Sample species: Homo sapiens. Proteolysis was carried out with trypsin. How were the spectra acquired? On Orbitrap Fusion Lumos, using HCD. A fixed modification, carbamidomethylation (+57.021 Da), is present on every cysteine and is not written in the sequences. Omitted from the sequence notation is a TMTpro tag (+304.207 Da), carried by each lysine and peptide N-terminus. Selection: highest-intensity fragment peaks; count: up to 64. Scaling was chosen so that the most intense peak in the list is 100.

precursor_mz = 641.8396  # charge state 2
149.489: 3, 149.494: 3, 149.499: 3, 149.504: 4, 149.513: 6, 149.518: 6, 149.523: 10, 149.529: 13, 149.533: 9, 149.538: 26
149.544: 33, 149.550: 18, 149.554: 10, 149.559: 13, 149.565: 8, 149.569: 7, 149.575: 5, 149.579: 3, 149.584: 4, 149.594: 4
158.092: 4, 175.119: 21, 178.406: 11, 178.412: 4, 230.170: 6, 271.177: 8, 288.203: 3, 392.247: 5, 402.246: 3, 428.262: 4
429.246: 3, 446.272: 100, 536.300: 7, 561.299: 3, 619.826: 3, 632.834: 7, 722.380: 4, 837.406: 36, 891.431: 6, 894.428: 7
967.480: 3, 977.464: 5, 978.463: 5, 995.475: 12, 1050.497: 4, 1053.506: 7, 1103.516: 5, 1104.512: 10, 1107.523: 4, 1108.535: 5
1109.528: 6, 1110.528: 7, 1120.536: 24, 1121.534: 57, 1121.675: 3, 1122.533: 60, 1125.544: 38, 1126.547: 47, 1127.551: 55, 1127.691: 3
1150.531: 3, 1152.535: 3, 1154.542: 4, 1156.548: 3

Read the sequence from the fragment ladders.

For precursor m/z 641.8396 and charge 2+: neutral mass 1281.665 Da.

y series (read from the C-terminus; start 19.018, water plus a proton):
y1 175.119: +156.101 = R
y2 288.203: +113.084 = L/I
y4 446.272: +158.069 = a gap that may be A + S, or G + T (this step gives no order)
y5 561.299: +115.027 = D
y ion 891.431: +330.132 = a stretch that the mass alone does not identify
Subtract the last y ion from the whole peptide (MH+): 391.24 = S with the terminal +304.21

b ladder, starting at 1.007 for a proton, read from the N-terminus:
b1 392.247: +391.240 = S with the terminal +304.21
b3 536.300: +144.053 = a gap that may be G + S (this step gives no order)
b4 722.380: +186.080 = W
b5 837.406: +115.026 = D
b6 894.428: +57.022 = G
b7 995.475: +101.047 = T
From the last b ion to the whole peptide (MH+ - H2O): 269.19 = a gap that may be L/I + R (this step gives no order)

Reading, N- to C-terminus: S[144.053]WDGTLR (unresolved stretches are given as masses). Leu and Ile weigh the same, so both are written L.

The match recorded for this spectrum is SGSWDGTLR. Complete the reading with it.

144.053 = GS (calculated 144.053)
Its calculated mass is 1281.664 Da, and the precursor gives 1281.665.

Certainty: almost certain, 99%
Identified fragments: 175.119 = y1; 288.203 = y2; 446.272 = y4; 561.299 = y5; 891.431 = y8; 392.247 = b1; 536.300 = b3; 722.380 = b4; 837.406 = b5; 894.428 = b6; 995.475 = b7; 158.092 = y1-17; 271.177 = y2-17; 428.262 = y4-18; 429.246 = y4-17; 977.464 = b7-18; 967.480 = a7; 632.834 = prec-18^2; 978.463 = b7-18+i